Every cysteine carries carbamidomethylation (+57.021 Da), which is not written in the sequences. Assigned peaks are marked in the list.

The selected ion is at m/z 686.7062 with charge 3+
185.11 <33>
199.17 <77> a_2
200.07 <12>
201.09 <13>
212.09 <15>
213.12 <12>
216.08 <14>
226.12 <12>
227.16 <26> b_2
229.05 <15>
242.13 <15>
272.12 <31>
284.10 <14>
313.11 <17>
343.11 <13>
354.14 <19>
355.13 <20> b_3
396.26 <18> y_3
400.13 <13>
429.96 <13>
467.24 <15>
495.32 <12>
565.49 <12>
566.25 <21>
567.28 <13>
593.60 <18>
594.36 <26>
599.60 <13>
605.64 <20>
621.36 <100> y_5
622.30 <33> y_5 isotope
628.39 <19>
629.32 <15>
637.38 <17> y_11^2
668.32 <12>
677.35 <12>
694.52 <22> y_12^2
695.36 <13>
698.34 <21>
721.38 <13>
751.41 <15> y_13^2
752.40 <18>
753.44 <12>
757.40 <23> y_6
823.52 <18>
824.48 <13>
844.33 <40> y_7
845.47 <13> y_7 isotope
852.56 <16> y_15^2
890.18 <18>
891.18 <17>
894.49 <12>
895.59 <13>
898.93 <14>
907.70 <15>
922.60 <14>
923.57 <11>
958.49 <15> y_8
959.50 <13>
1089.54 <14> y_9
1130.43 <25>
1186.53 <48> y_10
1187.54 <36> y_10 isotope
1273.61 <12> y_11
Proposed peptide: LLQTTNNSPMNSK[Label:13C(6)15N(2)]PQQIK[Label:13C(6)15N(2)]
Probability correct: 0.99
Close rivals: none
Mods: a heavy SILAC label on K13 and a heavy SILAC label on K18 | Chemical formula: C74[13C]12H148N22[15N]4O29S | Theoretical neutral mass: 2057.0910 Da | Error: +2.8 ppm | Intensity explained: 43% | Bond coverage: 12 of 17 | Protein match: GTP-binding protein 1 (GTPBP1, O00178) | Residues: 573-590 | Species: Homo sapiens

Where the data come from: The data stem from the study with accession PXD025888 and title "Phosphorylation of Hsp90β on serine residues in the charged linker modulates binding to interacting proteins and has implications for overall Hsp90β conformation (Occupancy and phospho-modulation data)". The sample originates from Homo sapiens. Acquisition instrument: Orbitrap Fusion. MS2 resolution: low (0.5 m/z tolerance).